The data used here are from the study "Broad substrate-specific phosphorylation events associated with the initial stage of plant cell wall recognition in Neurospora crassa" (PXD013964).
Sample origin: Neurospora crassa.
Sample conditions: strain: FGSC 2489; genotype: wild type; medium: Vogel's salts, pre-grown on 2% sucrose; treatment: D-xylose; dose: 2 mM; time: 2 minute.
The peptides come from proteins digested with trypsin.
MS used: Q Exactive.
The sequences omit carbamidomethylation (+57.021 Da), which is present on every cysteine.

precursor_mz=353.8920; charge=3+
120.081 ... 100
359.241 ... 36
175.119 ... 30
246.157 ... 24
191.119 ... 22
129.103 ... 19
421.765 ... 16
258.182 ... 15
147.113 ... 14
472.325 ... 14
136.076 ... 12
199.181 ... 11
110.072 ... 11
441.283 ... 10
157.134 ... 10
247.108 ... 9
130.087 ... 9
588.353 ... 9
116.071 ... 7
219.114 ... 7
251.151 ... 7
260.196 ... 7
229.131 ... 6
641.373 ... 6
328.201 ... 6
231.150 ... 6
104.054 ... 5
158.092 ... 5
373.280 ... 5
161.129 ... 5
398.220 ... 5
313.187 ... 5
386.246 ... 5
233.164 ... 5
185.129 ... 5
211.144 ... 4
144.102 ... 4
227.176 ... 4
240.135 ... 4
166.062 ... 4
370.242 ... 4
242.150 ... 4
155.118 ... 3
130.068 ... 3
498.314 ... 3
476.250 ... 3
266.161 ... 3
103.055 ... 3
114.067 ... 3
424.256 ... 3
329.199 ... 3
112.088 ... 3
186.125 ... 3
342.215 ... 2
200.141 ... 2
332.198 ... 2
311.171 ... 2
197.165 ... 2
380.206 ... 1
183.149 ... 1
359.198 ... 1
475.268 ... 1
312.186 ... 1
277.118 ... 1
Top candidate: KQLAFLIAR - firm, 99%
Mods: none | Molecular formula: C50H86N14O11 | Calculated mass: 1058.6600 Da | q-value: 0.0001 | Protein match: 26S proteasome regulatory subunit rpn-1 (rpn-1, Q7S8R8)
Interpreted peaks:
120.081: b2-H2O++
359.241: y3
175.119: y1
246.157: y2
191.119: internal AF-CO
472.325: y4
199.181: internal LI-CO
441.283: b4
157.134: internal LA-CO
588.353: b5
219.114: internal AF
229.131: y2-NH3
158.092: y1-NH3
313.187: internal QLA
185.129: internal LA
227.176: internal LI
240.135: b2-NH3
370.242: b3
242.150: internal QL
424.256: b4-NH3
112.088: immonium R-NH3
342.215: y3-NH3
332.198: internal LAF